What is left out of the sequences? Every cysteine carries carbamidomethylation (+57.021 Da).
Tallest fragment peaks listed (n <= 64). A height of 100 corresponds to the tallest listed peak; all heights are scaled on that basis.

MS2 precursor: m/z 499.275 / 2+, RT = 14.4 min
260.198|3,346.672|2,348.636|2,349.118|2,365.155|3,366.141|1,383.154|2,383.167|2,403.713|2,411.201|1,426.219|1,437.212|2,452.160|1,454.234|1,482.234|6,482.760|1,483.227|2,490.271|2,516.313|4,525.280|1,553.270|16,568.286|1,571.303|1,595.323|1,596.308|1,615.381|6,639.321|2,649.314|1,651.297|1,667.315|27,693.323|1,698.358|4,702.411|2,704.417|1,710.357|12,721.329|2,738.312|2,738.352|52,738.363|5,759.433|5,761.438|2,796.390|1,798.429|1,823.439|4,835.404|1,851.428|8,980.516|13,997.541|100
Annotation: none
Top candidate: no reliable match

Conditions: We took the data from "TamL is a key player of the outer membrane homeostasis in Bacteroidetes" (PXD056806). The sample originates from Flavobacterium johnsoniae. Sample details: medium: CYE medium. The digest was prepared with trypsin. Instrument used: timsTOF Pro.